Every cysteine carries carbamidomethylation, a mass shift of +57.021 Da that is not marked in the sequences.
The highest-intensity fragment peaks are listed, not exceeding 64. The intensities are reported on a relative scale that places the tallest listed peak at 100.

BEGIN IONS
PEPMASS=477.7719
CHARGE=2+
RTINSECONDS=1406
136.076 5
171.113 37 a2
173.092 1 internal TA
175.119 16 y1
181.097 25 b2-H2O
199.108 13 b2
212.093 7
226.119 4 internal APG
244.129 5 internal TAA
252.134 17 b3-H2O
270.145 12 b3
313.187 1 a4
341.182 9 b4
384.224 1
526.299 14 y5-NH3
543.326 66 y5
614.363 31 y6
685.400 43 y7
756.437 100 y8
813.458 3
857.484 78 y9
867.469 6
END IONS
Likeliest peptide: PTAAAPGTIR
P(correct): 99%
Mass error: -0.2 ppm
Share of listed intensity explained: 96%
Cleavages seen: 6 of 9
Termini: one end was not made by the enzyme

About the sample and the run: Enzymatic digestion was performed using trypsin. Acquisition was done on Q Exactive HF.